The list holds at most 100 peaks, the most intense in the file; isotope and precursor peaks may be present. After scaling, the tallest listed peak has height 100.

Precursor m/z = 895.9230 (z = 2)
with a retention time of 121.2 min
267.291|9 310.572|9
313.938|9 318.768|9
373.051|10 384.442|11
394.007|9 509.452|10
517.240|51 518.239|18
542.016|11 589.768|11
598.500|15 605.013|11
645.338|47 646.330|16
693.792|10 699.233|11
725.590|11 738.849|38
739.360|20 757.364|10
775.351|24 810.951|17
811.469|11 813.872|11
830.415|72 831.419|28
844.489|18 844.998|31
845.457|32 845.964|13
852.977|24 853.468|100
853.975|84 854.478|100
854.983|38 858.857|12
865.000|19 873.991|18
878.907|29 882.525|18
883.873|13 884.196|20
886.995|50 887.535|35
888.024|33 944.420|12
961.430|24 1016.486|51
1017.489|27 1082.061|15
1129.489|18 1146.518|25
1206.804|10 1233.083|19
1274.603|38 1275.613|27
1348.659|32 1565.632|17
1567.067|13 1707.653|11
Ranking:
1. WQQGQFWGQKPWSQ (prob. 90%)
Intensity explained: 35% | Source protein: Heterogeneous nuclear ribonucleoprotein U (HNRNPU, Q00839) | Location: 805-818 | Species: Homo sapiens | Measured neutral mass: 1789.831 Da
Assignments: 830.415 y(7), 517.240 y(4), 1016.486 y(8), 645.338 y(5), 1274.603 b(10), 738.849 y(12) 2+, 1348.659 y(11), 831.419 y(7) 13C, 1017.489 y(8) 13C, 1275.613 b(10) 13C, 1146.518 b(9), 775.351 b(6), 961.430 b(7), 518.239 y(4) 13C, 1129.489 b(9)-NH3, 944.420 b(7)-NH3, 813.872 b(13)-H2O 2+

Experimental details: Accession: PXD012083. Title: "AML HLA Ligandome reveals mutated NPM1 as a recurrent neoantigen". The sample originates from Homo sapiens. The sample: material: peripheral blood mononuclear cells; clinical group: acute myeloid leukemia; extract: HLA-bound peptides (immunoprecipitation). The workflow contained no protease digestion step. Fragmented using CID.